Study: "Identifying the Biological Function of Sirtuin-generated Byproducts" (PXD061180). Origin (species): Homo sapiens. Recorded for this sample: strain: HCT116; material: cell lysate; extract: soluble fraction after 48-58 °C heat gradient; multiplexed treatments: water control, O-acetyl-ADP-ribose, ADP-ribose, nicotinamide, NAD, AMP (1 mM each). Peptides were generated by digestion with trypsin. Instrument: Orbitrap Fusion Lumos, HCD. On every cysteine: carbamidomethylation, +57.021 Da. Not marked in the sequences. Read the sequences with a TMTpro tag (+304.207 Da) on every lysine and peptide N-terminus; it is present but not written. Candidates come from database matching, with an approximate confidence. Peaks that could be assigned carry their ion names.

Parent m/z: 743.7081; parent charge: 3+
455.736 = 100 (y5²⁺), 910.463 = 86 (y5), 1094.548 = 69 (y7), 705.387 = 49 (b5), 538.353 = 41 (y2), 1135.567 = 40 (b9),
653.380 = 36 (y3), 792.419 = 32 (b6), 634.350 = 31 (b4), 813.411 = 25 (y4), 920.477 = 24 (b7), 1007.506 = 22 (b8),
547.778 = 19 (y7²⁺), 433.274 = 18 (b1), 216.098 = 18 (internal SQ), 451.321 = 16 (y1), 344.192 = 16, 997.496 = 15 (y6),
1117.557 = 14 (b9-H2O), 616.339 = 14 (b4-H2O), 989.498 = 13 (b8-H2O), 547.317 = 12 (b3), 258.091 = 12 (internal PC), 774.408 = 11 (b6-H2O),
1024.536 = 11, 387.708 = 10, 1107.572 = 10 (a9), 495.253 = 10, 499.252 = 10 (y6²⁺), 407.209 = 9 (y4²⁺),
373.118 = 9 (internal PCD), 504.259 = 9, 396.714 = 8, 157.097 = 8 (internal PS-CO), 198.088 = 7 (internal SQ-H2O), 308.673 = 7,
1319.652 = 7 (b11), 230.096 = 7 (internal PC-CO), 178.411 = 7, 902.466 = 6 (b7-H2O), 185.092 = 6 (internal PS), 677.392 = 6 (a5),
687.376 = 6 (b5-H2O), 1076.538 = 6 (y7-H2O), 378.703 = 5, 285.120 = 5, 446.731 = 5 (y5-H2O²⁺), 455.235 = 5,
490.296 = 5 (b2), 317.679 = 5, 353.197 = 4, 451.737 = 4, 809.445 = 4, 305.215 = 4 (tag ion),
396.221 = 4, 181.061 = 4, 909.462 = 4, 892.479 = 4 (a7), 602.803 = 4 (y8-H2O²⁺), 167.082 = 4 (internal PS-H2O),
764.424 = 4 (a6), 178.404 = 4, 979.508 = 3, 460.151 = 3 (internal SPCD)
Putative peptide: QGGSASQSQPSPCDSK
P(correct): 99%
Also possible: none in contention
Monoisotopic mass: 2228.0989 Da; Precursor mass error: +1.6 ppm; Intensity explained: 87%; Bond coverage: 15 of 15; From protein: B-cell CLL/lymphoma 9 protein (BCL9, O00512); Protein's organism: Homo sapiens; Observed mass: 2228.102 Da